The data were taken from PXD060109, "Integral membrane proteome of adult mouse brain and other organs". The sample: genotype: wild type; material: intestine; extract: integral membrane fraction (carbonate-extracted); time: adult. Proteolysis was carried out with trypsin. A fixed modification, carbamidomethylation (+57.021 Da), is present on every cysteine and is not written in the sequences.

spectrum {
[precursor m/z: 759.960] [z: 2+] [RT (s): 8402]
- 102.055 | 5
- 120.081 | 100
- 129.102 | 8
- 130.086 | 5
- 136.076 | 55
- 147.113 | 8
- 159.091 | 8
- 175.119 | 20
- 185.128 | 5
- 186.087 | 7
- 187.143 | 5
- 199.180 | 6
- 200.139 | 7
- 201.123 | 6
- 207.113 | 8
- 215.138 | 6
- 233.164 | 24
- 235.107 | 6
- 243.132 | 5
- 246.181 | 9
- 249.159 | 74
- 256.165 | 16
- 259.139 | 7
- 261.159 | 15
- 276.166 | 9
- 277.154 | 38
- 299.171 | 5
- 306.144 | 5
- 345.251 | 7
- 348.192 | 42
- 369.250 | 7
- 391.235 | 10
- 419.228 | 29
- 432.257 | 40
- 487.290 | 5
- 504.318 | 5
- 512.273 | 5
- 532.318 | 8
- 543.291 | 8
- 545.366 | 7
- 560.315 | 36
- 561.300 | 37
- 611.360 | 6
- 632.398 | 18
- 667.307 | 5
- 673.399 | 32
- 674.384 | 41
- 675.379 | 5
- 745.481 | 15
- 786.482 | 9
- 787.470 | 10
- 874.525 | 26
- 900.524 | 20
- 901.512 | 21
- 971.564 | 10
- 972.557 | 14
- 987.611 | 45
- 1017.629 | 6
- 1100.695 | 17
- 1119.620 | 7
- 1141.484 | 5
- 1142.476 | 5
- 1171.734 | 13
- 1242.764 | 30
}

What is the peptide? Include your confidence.
YIAAILELSSLVVK
Est. probability: 0.99

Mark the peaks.
147.113 y1; 246.181 y2; 345.251 y3; 545.366 y5; 632.398 y6; 745.481 y7; 874.525 y8; 987.611 y9; 1100.695 y10; 1171.734 y11; 1242.764 y12; 277.154 b2; 348.192 b3; 419.228 b4; 532.318 b5; 129.102 y1-H2O; 130.086 y1-NH3; 249.159 a2; 391.235 a4; 504.318 a5; 185.128 int IA; 201.123 int LS; 215.138 int LE-CO; 243.132 int LE; 256.165 int IAA; 369.250 int IAAI; 102.055 E immonium; 136.076 Y immonium

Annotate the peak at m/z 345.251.
The peak at m/z 345.251 is assigned to y3, which represents the last 3 residues (VVK), charge 1+.

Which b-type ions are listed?
b2, b3, b4 and b5.

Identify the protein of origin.
Cytochrome P450 CYP4F13 (Cyp4f13, Q99N19), residues 221 to 234.